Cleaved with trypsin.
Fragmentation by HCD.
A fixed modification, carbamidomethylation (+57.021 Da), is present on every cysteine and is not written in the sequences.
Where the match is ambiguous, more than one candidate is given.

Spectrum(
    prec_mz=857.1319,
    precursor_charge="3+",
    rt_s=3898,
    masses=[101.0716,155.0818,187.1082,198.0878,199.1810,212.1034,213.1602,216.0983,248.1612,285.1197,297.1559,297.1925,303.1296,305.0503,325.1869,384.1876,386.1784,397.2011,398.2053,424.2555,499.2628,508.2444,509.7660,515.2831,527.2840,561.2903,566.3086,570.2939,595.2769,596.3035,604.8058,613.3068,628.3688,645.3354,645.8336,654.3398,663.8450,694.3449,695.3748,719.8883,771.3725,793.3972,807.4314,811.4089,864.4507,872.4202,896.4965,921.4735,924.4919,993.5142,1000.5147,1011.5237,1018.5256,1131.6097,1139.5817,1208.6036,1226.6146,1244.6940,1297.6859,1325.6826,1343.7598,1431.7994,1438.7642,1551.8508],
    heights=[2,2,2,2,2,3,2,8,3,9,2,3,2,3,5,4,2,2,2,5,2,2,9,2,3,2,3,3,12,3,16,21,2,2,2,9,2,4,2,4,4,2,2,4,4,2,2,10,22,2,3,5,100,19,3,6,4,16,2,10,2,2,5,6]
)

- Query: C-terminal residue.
  Lysine (K)

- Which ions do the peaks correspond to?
  248.1612  y2 +TK
508.2444  y4 +ME
595.2769  y5 +S
694.3449  y6 +V
807.4314  y7 +L
864.4507  y8 +G
921.4735  y9 +G
1018.5256  y10 +P
509.7660  y10^2
1131.6097  y11 +L
566.3086  y11^2
1244.6940  y12 +I
1343.7598  y13 +V
386.1784  b3 +NDR
499.2628  b4 +L
613.3068  b5 +N
811.4089  b7 +PT
924.4919  b8 +L
1011.5237  b9 +S
1139.5817  b10 +Q
570.2939  b10^2
1226.6146  b11 +S
1325.6826  b12 +V
1438.7642  b13 +I
719.8883  b13^2
1551.8508  b14 +L
1000.5147  y10-18
793.3972  b7-18
397.2011  b7-18^2
993.5142  b9-18
561.2903  b10-18^2
1208.6036  b11-18
604.8058  b11-18^2
654.3398  b12-18^2
896.4965  a8
1297.6859  a12
155.0818  int. PG
187.1082  int. SV
198.0878  int. SQ-18
212.1034  int. NP
213.1602  int. VI
216.0983  int. SQ
285.1197  int. SQS-18
303.1296  int. SQS
325.1869  int. LNP
424.2555  int. PGGLV
527.2840  int. PTLSQ
101.0716  immonium Q

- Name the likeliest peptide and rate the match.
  {"NDRLNPTLSQSVILPGGLVSMETK": 0.99}